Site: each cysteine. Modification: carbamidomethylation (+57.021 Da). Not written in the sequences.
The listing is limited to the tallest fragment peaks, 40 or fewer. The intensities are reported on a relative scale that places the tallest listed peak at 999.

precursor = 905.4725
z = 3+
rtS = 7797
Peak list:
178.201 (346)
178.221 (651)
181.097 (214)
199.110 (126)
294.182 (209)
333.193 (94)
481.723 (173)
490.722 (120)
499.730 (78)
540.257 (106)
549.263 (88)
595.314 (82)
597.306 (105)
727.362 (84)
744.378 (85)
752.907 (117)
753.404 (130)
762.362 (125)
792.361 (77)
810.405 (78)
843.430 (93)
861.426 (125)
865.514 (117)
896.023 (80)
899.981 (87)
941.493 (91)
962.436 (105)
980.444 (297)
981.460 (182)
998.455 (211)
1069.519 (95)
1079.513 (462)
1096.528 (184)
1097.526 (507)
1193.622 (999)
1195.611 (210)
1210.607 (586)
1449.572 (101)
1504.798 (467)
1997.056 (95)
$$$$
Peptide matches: {"AHGVQTESSTVIPTLPGETLTYVWK": "90%"}
Modifications: none
Chemical formula: C123H192N30O39
Precursor mass error: -0.2 ppm
Share of listed intensity explained: 58%
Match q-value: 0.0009
Cleavage: one end was not made by the enzyme
Stretches of unproven order: A1-T10, P13-L15, P16-V23, W24-K25
Peak assignments: 181.097 -> PT-H2O internal; 199.110 -> PT internal; 333.193 -> y2; 490.722 -> b10-H2O++; 499.730 -> b10++; 540.257 -> b11-H2O++; 549.263 -> b11++; 597.306 -> y10++; 752.907 -> y13++; 753.404 -> y13++ isotope; 792.361 -> b8-H2O; 980.444 -> b10-H2O; 998.455 -> b10; 1079.513 -> b11-H2O; 1097.526 -> b11; 1193.622 -> y10; 1210.607 -> b12; 1504.798 -> y13

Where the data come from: Source organism: Macaca mulatta. The protein sample was treated with trypsin for digestion. The measurements used Orbitrap Fusion Lumos as the mass spectrometer and HCD for fragmentation.